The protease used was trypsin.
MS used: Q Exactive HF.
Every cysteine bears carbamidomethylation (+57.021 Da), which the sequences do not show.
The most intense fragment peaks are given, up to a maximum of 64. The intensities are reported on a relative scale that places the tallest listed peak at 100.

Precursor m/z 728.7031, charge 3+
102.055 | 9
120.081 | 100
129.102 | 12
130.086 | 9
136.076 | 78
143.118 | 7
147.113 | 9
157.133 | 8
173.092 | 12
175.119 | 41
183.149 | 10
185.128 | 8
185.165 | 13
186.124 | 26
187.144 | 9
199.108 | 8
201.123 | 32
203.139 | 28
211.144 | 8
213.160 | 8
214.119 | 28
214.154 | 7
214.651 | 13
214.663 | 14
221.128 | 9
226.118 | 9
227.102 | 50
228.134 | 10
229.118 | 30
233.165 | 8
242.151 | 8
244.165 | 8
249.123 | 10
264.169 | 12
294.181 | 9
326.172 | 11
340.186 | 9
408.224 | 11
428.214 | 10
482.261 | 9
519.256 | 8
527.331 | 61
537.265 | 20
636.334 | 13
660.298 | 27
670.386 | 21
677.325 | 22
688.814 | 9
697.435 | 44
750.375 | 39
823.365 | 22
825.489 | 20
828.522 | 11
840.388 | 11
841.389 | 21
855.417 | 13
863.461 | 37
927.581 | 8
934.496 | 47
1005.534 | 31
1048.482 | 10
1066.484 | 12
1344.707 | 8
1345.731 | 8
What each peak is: E immonium at 102.055, F immonium at 120.081, y1-H2O at 129.102, y1-NH3 at 130.086, Y immonium at 136.076, y1 at 147.113, int. LA-CO at 157.133, int. LA at 185.128, int. NV-CO at 186.124, int. PE-CO at 199.108, int. VE-CO at 201.123, int. NV at 214.119, a2 at 214.154, int. PE at 227.102, int. LN at 228.134, int. VE at 229.118, b2 at 242.151, y2 at 294.181, b3-NH3 at 326.172, int. PEL at 340.186, y3 at 408.224, int. PELAA at 482.261, y4-H2O at 519.256, y4 at 537.265, y5 at 636.334, b6-NH3 at 660.298, b6 at 677.325, y6 at 750.375, b7-NH3 at 823.365, b7 at 840.388, y7 at 863.461, y8 at 934.496, y9 at 1005.534, b9 at 1066.484, y12 at 1344.707
Rank 1: QITGNYYPELAALNVENFK
P(correct): 99%
PTMs: none | Molecular formula: C100H150N24O31 | Theoretical neutral mass: 2183.0899 Da | Share of listed intensity explained: 63% | Observed mass: 2183.087 Da | Order taken from the database: Q1-I2, T3-Y6, P8-E9